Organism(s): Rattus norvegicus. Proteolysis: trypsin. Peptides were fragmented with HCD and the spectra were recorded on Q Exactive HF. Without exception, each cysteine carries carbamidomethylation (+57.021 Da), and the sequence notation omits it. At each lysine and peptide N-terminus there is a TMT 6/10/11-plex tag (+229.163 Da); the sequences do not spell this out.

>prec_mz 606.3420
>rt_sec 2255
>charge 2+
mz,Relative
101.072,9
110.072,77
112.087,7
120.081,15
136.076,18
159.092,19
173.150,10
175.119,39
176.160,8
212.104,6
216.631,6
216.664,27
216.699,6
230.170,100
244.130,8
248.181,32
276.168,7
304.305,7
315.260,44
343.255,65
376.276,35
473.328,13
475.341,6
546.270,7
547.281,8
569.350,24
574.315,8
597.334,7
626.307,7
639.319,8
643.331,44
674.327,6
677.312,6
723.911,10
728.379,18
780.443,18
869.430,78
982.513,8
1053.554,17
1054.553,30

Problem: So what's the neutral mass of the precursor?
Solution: Using (m/z − 1.00728) × 2, the mass is 1210.669 Da.

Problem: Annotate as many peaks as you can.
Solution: y1 +R 175.119; y5 643.331; y7 +PE 869.430; b1 +L 343.255; b3 +PE 569.350; b5 +PN 780.443; y5-NH3 626.307; a1 315.260; parent-H2O 2+ 597.334; int PN 212.104; imm(R-NH3) 112.087; imm(W) 159.092; intact tag 230.170

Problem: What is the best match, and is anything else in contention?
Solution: LPEPNWAR (prob. 0.98)

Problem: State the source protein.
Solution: Geranylgeranyl transferase type-2 subunit alpha (Rabggta, Q08602), residues 120 to 127.